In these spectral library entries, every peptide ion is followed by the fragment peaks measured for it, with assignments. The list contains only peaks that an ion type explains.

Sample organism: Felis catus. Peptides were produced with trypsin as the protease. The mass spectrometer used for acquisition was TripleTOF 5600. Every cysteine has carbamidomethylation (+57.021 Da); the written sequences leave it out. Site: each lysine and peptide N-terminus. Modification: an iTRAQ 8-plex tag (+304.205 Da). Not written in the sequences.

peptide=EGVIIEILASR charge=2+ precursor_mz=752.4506
```text
175.119, 6 = y1
245.126, 3 = y2-NH3
262.149, 2 = y2
305.211, 3 = tag ion
316.165, 3 = y3-NH3
333.187, 2 = y3
406.262, 2 = a1
434.253, 16 = b1
446.276, 3 = y4
491.273, 2 = b2
559.352, 7 = y5
562.351, 3 = a3
590.341, 7 = b3
688.400, 2 = y6
703.431, 5 = b4
801.478, 6 = y7
816.497, 3 = b5
914.575, 4 = y8
945.553, 5 = b6
1013.646, 3 = y9
1058.619, 2 = b7
1070.676, 12 = y10
1503.891, 100 = precursor
```
Posterior probability: 99%

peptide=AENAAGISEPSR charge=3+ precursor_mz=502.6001
```text
175.117, 38 = y1
245.124, 24 = y2-NH3
341.189, 15 = y3-H2O
342.180, 77 = y3-NH3
359.209, 62 = y3
376.249, 100 = b1
470.233, 16 = y4-H2O
477.289, 18 = a2
488.237, 35 = y4
575.283, 74 = y5
619.328, 83 = b3
672.349, 15 = b4-H2O
688.358, 18 = y6
690.381, 41 = b4
727.372, 21 = y7-H2O
745.381, 38 = y7
801.401, 13 = b6-NH3
816.420, 29 = y8
```
Posterior probability: 99%